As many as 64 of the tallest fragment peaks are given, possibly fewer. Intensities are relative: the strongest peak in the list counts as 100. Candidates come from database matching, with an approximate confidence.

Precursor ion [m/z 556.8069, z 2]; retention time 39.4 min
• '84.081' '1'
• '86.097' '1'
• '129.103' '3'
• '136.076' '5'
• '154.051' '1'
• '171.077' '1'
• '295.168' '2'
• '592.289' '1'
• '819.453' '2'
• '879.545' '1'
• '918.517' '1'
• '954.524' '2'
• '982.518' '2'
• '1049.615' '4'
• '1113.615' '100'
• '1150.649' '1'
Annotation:
- 295.168: y2
- 171.077: b2-CH4SO
- 84.081: immonium K-NH3
- 86.097: immonium L/I
- 136.076: immonium Y
Assignment: SM[+15.9949]EKVKVYL
Posterior probability: 60%

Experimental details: The sample was prepared from Homo sapiens. Experimental condition: run type: fraction series; strain: SK-N-MC expressing HLA-A*02:01; material: cells; health: Ewing sarcoma; treatment: untreated; extract: HLA class I peptides (bb7.2 immunoprecipitation); fraction: 1. There was no protease digestion in this experiment. Recorded on Orbitrap Fusion.